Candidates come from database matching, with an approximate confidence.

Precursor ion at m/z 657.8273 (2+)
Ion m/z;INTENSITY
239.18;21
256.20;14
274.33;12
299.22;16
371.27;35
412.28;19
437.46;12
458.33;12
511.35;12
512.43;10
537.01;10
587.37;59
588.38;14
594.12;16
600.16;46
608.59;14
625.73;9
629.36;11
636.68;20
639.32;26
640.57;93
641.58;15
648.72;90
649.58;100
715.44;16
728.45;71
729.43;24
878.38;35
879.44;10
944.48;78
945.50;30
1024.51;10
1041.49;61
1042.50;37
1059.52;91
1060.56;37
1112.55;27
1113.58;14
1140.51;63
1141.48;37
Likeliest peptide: VRDSEQYYVR
Assignment confidence: high
Alternative assignments: none
Modifications: none
Molecular formula: C57H87N17O19
Error: +2.8 ppm
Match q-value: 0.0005
Species: Magallana gigas
Neutral mass: 1313.640 Da
Order not shown by the fragments: none
Peak assignments: 274.33 -> y2 | 437.46 -> y3 | 600.16 -> y4 | 728.45 -> y5 | 944.48 -> y7 | 1059.52 -> y8 | 608.59 -> y9 2+ | 256.20 -> b2 | 371.27 -> b3 | 458.33 -> b4 | 587.37 -> b5 | 715.44 -> b6 | 878.38 -> b7 | 1041.49 -> b8 | 1140.51 -> b9 | 239.18 -> b2-NH3 | 1024.51 -> b8-NH3 | 1112.55 -> a9 | 648.72 -> precursor-H2O 2+ | 588.38 -> b5 13C | 729.43 -> y5 13C | 879.44 -> b7 13C | 945.50 -> y7 13C | 1042.50 -> b8 13C | 1060.56 -> y8 13C | 1141.48 -> b9 13C

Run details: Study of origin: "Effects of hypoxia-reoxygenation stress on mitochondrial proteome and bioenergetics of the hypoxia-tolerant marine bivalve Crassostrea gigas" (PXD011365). Organism: Magallana gigas. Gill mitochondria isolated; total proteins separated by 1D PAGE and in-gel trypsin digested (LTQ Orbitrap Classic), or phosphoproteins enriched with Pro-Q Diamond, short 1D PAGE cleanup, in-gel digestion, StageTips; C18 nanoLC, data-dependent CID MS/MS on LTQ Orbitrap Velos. Experimental condition: material: gill mitochondria. The digesting enzyme was trypsin. The technique used to fragment the peptides was CID. Fragment masses are of low resolution, good to about 0.5 m/z.